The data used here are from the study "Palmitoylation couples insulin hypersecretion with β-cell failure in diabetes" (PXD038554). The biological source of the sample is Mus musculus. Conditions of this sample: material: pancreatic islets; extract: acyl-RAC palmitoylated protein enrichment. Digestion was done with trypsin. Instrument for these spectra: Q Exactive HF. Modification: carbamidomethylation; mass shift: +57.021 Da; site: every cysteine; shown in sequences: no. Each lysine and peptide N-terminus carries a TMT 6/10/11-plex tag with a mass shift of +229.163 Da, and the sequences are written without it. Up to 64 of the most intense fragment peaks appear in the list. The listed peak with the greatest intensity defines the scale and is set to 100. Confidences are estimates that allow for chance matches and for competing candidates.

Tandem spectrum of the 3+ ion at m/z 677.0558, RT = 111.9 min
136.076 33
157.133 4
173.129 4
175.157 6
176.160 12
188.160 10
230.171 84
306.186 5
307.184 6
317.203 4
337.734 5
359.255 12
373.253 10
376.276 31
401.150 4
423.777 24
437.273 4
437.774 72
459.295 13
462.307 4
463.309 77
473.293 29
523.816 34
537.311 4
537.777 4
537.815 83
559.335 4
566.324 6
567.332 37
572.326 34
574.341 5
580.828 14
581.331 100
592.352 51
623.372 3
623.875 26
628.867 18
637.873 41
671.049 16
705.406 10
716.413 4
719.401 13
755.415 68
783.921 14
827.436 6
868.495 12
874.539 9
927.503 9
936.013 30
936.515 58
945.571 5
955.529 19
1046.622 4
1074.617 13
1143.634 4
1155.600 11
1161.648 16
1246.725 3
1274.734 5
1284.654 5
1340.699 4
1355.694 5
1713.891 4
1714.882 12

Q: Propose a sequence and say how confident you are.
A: {"SKAEAESLYQ(deam)SK": 0.99}

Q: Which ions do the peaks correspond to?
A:
* 581.331 = b7++
* 230.171 = tag ion
* 537.815 = b6++
* 463.309 = y2
* 437.774 = b4++
* 755.415 = y4
* 592.352 = y3
* 637.873 = b8++
* 572.326 = b7-H2O++
* 136.076 = Y immonium
* 376.276 = y1
* 473.293 = b5++
* 955.529 = y6
* 628.867 = b8-H2O++
* 1161.648 = b7
* 671.049 = parent-H2O+++
* 783.921 = b10++
* 719.401 = b9++
* 1074.617 = b6
* 868.495 = y5
* 1155.600 = y8
* 373.253 = b3++
* 874.539 = b4
* 827.436 = b11++
* 1284.654 = y9
* 574.341 = y3-H2O
* 337.734 = b2++
* 945.571 = b5
* 1274.734 = b8
* 1355.694 = y10
* 1143.634 = b7-H2O
* 317.203 = b1
* 1046.622 = a6

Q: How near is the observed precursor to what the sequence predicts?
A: Expected m/z 677.0522; deviation +5.3 ppm.